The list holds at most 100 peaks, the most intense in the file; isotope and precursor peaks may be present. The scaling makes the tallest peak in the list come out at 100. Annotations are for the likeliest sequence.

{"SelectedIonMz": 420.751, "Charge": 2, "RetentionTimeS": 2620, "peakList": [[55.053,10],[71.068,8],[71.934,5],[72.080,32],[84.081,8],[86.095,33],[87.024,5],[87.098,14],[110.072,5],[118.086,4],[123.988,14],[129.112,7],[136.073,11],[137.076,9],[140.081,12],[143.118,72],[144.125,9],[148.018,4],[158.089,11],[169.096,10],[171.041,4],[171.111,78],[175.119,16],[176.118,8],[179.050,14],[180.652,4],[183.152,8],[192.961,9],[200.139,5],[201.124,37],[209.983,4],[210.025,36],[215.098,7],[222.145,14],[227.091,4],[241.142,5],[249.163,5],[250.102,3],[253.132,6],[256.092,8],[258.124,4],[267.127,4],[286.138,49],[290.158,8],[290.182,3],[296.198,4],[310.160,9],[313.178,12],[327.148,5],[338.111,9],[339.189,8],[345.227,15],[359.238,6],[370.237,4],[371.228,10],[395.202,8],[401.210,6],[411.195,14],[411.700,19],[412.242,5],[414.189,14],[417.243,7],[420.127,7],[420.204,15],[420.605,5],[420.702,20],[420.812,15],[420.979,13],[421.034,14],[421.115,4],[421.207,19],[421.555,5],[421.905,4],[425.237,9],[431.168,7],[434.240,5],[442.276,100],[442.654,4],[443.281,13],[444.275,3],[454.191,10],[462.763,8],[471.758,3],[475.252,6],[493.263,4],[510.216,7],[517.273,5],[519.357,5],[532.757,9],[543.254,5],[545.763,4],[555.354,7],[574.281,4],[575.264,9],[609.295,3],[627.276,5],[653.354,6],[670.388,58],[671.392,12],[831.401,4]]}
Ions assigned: immonium V 72.080, immonium L/I 86.095, immonium R 129.112, a2 143.118, y1-NH3 158.089, internal-PA 169.096, b2 171.111, y1 175.119, b3 286.138, y3 345.227, p-NH3²⁺ 412.242, internal-VDIP 425.237, y4 442.276, y4 M+1 443.281, y5 555.354, y6-NH3 653.354, y6 670.388, y6 M+1 671.392
Hits:
1. AVDIPAVR [98%]
Elemental formula: C37H65N11O11
Monoisotopic mass: 839.4865 Da
Bond coverage: 5 of 7
Protein: 1,4-dihydroxy-2-naphthoyl-CoA synthase (menB, I3R4S7)
Measured neutral mass: 839.487 Da
Order not shown by the fragments: A1-V2, A6-V7

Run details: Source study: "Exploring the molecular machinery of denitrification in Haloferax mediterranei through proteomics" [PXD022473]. Sample from Haloferax mediterranei ATCC 33500. The proteins had been digested by trypsin. Note that fragmentation was by CID.